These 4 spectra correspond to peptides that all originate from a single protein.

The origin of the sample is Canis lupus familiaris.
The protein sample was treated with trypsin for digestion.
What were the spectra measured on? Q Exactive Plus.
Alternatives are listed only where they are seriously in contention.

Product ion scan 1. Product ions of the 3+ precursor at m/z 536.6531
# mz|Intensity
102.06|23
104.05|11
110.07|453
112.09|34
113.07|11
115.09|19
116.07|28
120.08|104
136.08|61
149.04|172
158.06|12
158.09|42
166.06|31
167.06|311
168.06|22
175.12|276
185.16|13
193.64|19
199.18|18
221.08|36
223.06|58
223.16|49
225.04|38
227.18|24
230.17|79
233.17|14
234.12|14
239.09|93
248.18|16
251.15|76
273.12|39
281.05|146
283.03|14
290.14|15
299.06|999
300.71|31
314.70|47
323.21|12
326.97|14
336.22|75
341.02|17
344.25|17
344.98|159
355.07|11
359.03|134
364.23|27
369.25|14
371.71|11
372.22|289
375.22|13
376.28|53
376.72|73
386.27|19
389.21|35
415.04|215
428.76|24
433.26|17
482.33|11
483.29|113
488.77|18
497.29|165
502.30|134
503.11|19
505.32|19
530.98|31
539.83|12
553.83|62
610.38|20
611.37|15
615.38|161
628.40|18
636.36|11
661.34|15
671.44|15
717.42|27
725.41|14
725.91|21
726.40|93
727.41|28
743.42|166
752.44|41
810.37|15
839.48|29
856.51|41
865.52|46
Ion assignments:
  175.12 y1
  290.14 y2
  389.21 y3
  502.30 y4
  615.38 y5
  752.44 y6
  376.72 y6^2+
  865.52 y7
  433.26 y7^2+
  386.27 b1
  193.64 b1^2+
  628.40 b3
  314.70 b3^2+
  743.42 b4
  372.22 b4^2+
  856.51 b5
  428.76 b5^2+
  497.29 b6^2+
  553.83 b7^2+
  610.38 b8^2+
  717.42 b10^2+
  158.09 y1-17
  273.12 y2-17
  482.33 b2-17
  611.37 b3-17
  725.41 b4-18
  726.40 b4-17
  839.48 b5-17
  488.77 b6-17^2+
  530.98 parent-17^3+
  199.18 internal-LL-28
  223.16 internal-IH-28
  227.18 internal-LL
  251.15 internal-IH
  364.23 internal-IHL
  102.06 imm(E)
  110.07 imm(H)
  112.09 imm(R-17)
  230.17 intact tag
Top hit: (+229.16)-RIEDIHLLVDR (prob. 99%)

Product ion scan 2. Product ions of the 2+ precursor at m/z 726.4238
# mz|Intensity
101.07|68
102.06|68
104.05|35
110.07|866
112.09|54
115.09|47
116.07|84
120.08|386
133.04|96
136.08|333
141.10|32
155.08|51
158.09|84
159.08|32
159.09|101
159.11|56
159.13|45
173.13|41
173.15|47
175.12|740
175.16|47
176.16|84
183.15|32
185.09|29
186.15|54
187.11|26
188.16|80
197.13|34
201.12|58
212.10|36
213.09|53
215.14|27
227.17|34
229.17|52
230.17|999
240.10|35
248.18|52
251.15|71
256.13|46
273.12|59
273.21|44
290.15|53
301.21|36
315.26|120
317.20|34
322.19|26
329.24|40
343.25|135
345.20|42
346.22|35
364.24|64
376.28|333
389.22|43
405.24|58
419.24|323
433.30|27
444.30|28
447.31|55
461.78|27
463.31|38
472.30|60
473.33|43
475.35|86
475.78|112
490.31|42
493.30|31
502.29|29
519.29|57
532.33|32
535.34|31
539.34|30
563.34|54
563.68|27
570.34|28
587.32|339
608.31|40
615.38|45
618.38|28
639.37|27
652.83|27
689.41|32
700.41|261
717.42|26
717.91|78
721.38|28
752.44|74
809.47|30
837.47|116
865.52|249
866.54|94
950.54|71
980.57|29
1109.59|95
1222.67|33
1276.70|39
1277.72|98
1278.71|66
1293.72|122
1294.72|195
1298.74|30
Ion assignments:
  175.12 y1
  290.15 y2
  389.22 y3
  502.29 y4
  615.38 y5
  752.44 y6
  865.52 y7
  1109.59 y9
  343.25 b1
  472.30 b2
  587.32 b3
  700.41 b4
  837.47 b5
  419.24 b5^2+
  950.54 b6
  475.78 b6^2+
  532.33 b7^2+
  1277.72 b9
  639.37 b9^2+
  158.09 y1-17
  273.12 y2-17
  315.26 a1
  444.30 a2
  809.47 a5
  717.42 parent-18^2+
  717.91 parent-17^2+
  227.17 internal-LL
  251.15 internal-IH
  364.24 internal-IHL
  463.31 internal-HLLV
  102.06 imm(E)
  110.07 imm(H)
  112.09 imm(R-17)
  230.17 intact tag
Top hit: (+229.16)-IEDIHLLVDR (prob. 99%)

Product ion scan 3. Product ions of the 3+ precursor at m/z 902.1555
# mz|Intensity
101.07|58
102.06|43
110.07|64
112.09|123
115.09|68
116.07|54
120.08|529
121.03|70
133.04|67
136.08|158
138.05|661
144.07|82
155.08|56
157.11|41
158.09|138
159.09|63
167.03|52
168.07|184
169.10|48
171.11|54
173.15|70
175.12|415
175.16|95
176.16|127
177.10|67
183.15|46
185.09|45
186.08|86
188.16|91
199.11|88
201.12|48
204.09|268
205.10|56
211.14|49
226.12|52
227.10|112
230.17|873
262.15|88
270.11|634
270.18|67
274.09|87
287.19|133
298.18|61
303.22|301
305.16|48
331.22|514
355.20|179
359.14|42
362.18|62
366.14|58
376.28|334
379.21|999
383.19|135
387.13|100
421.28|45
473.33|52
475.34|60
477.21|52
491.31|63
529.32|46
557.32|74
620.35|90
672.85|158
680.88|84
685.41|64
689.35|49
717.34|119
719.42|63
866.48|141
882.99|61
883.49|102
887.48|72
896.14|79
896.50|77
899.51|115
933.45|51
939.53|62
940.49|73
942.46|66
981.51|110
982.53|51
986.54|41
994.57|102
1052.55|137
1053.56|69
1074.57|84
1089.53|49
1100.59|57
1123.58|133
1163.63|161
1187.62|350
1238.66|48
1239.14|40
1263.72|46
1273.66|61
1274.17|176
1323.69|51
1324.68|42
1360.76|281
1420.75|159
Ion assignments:
  175.12 y1
  379.21 y3
  940.49 y8
  1263.72 y11
  1360.76 y12
  680.88 y12^2+
  994.57 y18^2+
  1074.57 y19^2+
  1187.62 y21^2+
  331.22 b1
  557.32 b3
  717.34 b4
  942.46 b7
  1089.53 b8
  672.85 b10^2+
  882.99 b14^2+
  939.53 b15^2+
  1163.63 b19^2+
  157.11 y1-18
  158.09 y1-17
  305.16 y2-17
  362.18 y3-17
  477.21 y4-17
  303.22 a1
  529.32 a3
  689.35 a4
  896.14 parent-18^3+
  226.12 internal-PAG
  387.13 internal-PEC(+57.02)
  421.28 internal-PPLI
  102.06 imm(E)
  112.09 imm(R-17)
  120.08 imm(F)
  133.04 imm(C(cam))
  230.17 intact tag
  883.49 b14^2+ isotope
Top hit: (+229.16)-TPEC(+57.02)PAGFVRPPLIIFSVDGFR (prob. 99%)

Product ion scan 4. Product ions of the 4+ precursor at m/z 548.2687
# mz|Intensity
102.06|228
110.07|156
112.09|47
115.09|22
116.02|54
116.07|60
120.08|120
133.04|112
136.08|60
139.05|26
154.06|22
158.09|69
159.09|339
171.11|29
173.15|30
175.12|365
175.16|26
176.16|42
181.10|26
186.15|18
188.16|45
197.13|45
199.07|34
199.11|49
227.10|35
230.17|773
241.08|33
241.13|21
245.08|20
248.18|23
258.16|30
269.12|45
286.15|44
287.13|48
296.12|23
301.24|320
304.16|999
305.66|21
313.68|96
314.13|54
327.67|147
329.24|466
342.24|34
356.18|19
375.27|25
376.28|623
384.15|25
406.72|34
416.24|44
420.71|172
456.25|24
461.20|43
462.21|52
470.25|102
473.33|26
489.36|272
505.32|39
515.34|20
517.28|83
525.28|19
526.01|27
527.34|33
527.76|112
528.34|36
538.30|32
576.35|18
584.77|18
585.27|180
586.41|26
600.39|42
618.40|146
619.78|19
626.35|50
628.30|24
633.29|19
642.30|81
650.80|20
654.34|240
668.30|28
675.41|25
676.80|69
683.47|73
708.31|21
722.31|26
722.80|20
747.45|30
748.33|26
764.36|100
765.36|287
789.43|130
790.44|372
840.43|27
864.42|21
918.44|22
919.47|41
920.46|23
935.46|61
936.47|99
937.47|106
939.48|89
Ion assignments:
  376.28 y1
  489.36 y2
  618.40 y3
  416.24 b2
  517.28 b3
  654.34 b4
  327.67 b4^2+
  840.43 b5
  420.71 b5^2+
  939.48 b6
  470.25 b6^2+
  527.76 b7^2+
  585.27 b8^2+
  642.30 b9^2+
  722.31 b10^2+
  600.39 y3-18
  633.29 b9-18^2+
  626.35 a4
  102.06 imm(E)
  110.07 imm(H)
  133.04 imm(C(cam))
  159.09 imm(W)
  230.17 intact tag
Top hit: (+229.16)-GETHWVDDNC(+57.02)EEIK(+229.16) (prob. 99%)

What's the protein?
Autotaxin (ENPP2, A0A8C0YTW1).

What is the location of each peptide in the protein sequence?
GETHWVDDNCEEIK (235-248), TPECPAGFVRPPLIIFSVDGFR (249-270), RIEDIHLLVDR (587-597), IEDIHLLVDR (588-597).

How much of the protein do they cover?
Together they cover 47 out of 1035 residues (5%).